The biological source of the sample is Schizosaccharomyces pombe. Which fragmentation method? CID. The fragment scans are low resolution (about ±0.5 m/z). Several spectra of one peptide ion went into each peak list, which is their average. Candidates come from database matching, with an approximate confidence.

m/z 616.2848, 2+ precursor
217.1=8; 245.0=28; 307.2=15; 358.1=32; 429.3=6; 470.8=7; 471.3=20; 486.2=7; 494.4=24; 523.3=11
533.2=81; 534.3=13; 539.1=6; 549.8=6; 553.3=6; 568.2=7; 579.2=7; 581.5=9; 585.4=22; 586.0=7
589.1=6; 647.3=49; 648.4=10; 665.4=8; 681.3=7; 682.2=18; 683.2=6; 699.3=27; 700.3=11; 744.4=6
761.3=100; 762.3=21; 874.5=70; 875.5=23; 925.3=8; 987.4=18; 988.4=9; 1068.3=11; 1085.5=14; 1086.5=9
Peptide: DEILNNPEC(cam)K (near certain)
Elemental formula: C50H82N14O20S; Explained intensity: 90%; Source protein: Adenylate kinase (adk1, P33075); Location: 73-82; Protein's organism: Schizosaccharomyces pombe; Residues whose order the peaks leave open: D1-E2, P7-E8
What each peak is: 761.3 y6, 533.2 y4, 874.5 y7, 647.3 y5, 358.1 b3, 245.0 b2, 699.3 b6, 494.4 y8^2, 875.5 y7 iso1, 585.4 b5, 762.3 y6 iso1, 471.3 b4, 682.2 b6-NH3, 987.4 y8, 307.2 y2, 1085.5 b9, 534.3 y4 iso1, 700.3 b6 iso1, 1068.3 b9-NH3, 648.4 y5 iso1, 988.4 y8 iso1, 1086.5 b9 iso1, 217.1 a2, 925.3 b8, 681.3 b6-H2O, 568.2 b5-NH3, 549.8 y9-H2O^2, 683.2 b6-NH3 iso1, 744.4 y6-NH3